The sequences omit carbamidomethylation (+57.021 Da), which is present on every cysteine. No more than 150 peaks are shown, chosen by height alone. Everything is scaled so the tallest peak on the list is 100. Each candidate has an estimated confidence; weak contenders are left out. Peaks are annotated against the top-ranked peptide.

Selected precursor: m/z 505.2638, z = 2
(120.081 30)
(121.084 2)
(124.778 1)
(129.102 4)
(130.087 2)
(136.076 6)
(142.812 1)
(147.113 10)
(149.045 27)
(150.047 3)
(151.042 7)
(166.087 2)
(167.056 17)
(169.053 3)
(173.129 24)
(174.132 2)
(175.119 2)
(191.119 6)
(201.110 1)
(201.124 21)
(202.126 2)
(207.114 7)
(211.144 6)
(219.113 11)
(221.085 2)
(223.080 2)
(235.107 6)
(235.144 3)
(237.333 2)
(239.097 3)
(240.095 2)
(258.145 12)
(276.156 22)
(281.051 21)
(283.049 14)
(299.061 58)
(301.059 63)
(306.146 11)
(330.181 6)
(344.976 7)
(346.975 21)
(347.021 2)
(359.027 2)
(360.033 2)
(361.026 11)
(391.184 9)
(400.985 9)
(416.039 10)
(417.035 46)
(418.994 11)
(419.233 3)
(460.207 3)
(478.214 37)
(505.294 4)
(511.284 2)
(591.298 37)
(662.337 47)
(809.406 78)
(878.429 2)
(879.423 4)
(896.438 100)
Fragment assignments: 147.11: y1 +K; 276.16: y2 +E; 391.18: y3 +D; 478.21: y4 +S; 591.30: y5 +I; 662.34: y6 +A; 809.41: y7 +F; 896.44: y8 +S; 201.12: b2 +IS; 419.23: b4 +FA; 129.10: y1-H2O; 130.09: y1-NH3; 258.15: y2-H2O; 460.21: y4-H2O; 878.43: y8-H2O; 330.18: b3-H2O; 173.13: a2; 191.12: internal-FA-CO; 207.11: internal-SF-CO; 219.11: internal-FA; 235.11: internal-SF; 306.15: internal-SFA; 120.08: Imm-F; 121.08: Imm-F 13C; 174.13: a2 13C; 202.13: b2 13C
ID: ISFAISDEK, probability 99%
Formula: C45H72N10O16; Calculated mass: 1008.5128 Da; Mass error: +0.3 ppm; Matched intensity: 57%; Protein match: Nucleolar complex protein 2 homolog (LOC113493303, A0A7E5VFF9); Residues: 550-558; Species: Trichoplusia ni; Neutral mass: 1008.513 Da

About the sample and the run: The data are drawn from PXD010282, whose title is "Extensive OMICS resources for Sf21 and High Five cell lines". Species listed for the study: Spodoptera frugiperda and Trichoplusia ni. Conditions of this sample: strain: High Five; material: cells; extract: tryptic peptides, high pH reversed-phase prefractionated; method: MaxQuant Andromeda peak list, HCD FTMS. Digestion: trypsin. Note that fragments of known charge are reported as if singly charged.